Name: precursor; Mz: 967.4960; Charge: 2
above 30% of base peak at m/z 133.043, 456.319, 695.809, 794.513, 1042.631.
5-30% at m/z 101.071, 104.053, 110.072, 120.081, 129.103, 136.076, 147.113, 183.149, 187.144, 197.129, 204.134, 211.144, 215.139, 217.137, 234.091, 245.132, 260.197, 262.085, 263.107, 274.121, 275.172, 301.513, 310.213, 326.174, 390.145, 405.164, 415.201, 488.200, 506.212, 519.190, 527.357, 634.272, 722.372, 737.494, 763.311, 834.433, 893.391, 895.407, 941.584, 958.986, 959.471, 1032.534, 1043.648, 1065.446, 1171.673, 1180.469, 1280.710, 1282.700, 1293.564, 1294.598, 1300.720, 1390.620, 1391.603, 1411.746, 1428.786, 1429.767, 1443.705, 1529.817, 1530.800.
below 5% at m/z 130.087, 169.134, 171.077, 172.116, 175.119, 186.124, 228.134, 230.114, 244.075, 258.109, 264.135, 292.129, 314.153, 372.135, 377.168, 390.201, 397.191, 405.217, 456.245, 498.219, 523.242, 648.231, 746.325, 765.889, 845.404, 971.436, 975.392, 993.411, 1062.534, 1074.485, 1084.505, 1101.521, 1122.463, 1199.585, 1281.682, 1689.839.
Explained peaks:
147.113,y(1)
260.197,y(2)
456.319,y(4)
527.357,y(5)
737.494,y(7)
794.513,y(8)
941.584,y(9)
1042.631,y(10)
1171.673,y(11)
1300.720,y(12)
1428.786,y(13)
1529.817,y(14)
1689.839,y(15)
245.132,b(2)
405.164,b(3)
506.212,b(4)
634.272,b(5)
763.311,b(6)
993.411,b(8)
129.103,y(1)-H2O
130.087,y(1)-NH3
1282.700,y(12)-H2O
1411.746,y(13)-NH3
488.200,b(4)-H2O
975.392,b(8)-H2O
1122.463,b(9)-H2O
1180.469,b(10)-NH3
1390.620,b(12)-NH3
217.137,a(2)
377.168,a(3)
958.986,precursor-NH3++
169.134,internal-PV-CO
183.149,internal-PL-CO
197.129,internal-PV
211.144,internal-PL
230.114,internal-TQ
234.091,internal-C[Carbamidomethyl]T-CO
244.075,internal-C[Carbamidomethyl]T-H2O
258.109,internal-QE
262.085,internal-C[Carbamidomethyl]T
274.121,internal-LC[Carbamidomethyl]
310.213,internal-PVI
372.135,internal-C[Carbamidomethyl]TQ-H2O
390.145,internal-C[Carbamidomethyl]TQ
519.190,internal-C[Carbamidomethyl]TQE
101.071,immonium Q
104.053,immonium M
120.081,immonium F
133.043,immonium C(cam)
Peptide matches:
1. MLC[Carbamidomethyl]TQEETFGPLAPVIK [0.99]
Molecular formula: C86H140N20O26S2 | Theoretical neutral mass: 1932.9689 Da | Explained intensity: 67% | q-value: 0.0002 | Residues whose order the peaks leave open: M1-L2, P11-L12, P14-V15

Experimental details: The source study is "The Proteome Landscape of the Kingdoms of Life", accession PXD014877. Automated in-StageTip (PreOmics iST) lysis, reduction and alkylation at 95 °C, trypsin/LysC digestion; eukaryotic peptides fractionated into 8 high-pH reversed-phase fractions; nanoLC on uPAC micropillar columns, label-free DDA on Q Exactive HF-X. Recorded for this sample: organism: Gallus gallus; fraction: high-pH fraction 7. Cleavage enzyme: trypsin. Fragmented using HCD.